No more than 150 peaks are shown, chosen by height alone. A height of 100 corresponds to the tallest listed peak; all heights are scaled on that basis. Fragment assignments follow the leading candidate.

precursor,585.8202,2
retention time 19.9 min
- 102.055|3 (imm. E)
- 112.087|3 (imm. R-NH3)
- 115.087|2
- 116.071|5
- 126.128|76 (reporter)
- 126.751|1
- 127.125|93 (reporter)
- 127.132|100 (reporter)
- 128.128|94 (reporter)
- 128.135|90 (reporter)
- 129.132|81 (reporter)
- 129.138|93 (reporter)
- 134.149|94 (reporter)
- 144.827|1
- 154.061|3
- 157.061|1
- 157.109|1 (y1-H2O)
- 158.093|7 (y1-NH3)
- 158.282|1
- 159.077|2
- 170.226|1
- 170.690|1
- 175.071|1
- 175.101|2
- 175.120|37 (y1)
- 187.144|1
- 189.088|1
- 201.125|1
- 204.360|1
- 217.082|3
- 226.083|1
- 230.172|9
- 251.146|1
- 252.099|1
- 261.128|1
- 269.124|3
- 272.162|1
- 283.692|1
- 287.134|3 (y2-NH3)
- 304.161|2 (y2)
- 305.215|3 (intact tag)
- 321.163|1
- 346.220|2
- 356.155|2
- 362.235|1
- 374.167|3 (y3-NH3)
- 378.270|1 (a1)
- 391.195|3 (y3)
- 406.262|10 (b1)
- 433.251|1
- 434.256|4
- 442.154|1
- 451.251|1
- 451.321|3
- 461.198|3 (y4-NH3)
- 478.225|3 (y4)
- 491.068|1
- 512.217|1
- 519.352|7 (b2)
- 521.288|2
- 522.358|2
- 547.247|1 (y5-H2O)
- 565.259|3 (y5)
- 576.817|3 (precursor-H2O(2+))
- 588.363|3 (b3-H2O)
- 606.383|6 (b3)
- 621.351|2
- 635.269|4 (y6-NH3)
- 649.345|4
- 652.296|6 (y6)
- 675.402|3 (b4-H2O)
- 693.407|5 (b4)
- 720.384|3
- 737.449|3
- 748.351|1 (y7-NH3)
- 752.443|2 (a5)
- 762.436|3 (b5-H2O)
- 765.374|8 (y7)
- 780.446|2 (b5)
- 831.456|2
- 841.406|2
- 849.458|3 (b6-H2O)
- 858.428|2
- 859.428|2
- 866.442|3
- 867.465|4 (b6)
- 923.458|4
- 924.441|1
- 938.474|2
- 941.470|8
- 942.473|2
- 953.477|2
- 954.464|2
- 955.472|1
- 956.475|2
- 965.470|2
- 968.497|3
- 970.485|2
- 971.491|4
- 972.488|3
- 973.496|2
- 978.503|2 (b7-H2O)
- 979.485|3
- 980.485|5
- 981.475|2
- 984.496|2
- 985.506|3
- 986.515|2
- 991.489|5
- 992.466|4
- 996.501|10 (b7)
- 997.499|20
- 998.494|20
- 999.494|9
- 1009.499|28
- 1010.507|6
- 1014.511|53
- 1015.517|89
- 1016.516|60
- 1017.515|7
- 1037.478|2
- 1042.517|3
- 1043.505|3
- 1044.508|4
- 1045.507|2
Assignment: (tmtpro)-TISSSSER, probability 99%
PTMs: a TMTpro tag on the N-terminus | Precursor error: +3.9 ppm | Protein: Phosphatidylinositol-3-phosphate phosphatase MTMR1 (Mtmr1, Q9Z2C4) | Location: 647-654 | Taxon: Mus musculus

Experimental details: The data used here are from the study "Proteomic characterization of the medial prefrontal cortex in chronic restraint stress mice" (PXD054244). The sample derives from Mus musculus. The sample: material: medial prefrontal cortex. The digestion used trypsin. Spectra were acquired on Orbitrap Fusion Lumos.